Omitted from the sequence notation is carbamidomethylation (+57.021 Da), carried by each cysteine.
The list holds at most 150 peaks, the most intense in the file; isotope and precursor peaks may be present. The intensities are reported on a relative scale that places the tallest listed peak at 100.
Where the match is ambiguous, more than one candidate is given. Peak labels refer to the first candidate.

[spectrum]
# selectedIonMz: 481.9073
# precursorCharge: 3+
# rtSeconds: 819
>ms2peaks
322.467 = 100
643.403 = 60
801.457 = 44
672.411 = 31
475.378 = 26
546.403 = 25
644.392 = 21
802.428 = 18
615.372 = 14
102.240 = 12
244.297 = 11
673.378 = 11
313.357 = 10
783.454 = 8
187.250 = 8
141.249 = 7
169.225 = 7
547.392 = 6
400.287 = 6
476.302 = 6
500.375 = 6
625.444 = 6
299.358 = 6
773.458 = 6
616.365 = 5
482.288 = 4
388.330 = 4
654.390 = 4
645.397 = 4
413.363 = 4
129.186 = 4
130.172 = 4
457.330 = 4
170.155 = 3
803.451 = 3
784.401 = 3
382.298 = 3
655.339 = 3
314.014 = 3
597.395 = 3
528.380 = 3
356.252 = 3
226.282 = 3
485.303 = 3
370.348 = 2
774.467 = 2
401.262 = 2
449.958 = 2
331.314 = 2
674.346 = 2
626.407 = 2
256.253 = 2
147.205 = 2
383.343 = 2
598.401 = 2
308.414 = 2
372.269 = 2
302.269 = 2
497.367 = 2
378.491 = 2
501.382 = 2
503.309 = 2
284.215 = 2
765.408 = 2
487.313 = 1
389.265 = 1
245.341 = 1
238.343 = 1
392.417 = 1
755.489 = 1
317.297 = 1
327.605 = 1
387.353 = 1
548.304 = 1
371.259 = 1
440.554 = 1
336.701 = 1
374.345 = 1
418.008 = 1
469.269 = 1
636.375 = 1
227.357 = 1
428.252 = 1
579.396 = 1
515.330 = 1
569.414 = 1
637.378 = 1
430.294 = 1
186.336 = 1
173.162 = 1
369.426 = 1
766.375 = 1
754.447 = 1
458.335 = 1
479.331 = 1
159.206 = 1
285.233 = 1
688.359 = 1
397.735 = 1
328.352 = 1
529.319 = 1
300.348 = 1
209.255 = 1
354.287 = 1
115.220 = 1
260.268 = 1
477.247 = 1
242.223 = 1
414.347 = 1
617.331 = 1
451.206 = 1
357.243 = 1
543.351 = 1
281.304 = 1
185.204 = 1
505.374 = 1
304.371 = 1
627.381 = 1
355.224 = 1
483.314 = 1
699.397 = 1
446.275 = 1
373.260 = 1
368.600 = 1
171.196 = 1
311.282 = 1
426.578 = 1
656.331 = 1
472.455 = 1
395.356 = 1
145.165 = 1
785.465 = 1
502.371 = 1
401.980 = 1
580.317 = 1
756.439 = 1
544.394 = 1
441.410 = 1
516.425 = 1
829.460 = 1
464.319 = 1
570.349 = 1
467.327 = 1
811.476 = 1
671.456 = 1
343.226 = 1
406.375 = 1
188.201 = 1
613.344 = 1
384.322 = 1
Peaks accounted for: no ion series assigned
Putative IDs:
  KGLGGSDGEPASGSPK [0.60]
Precursor neutral mass: 1442.700 Da

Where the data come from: Sample conditions: run type: standard. Fragmentation was carried out by HCD. The sample consists of synthetic peptides.